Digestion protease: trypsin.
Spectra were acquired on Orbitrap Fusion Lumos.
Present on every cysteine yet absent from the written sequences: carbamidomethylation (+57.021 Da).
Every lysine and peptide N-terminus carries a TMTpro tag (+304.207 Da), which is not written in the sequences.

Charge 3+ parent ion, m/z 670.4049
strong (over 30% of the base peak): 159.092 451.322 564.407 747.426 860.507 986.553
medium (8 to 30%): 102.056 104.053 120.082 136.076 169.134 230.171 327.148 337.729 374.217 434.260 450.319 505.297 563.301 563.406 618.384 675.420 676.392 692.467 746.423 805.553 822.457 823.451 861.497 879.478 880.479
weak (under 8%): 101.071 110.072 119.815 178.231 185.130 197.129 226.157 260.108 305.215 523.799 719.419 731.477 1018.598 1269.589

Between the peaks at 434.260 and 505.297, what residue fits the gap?
The step is 71.037; alanine (A) has residue mass 71.037 and matches it.

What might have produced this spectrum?
- EALELWSALQLK: 99%

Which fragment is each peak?
Q immonium 101.071 | E immonium 102.056 | W immonium 159.092 | internal AL 185.130 | intact tag 305.215 | b1 434.260 | y1 451.322 | b2 505.297 | y2 564.407 | b3 618.384 | y3 692.467 | b4 747.426 | y4 805.553 | b5 860.507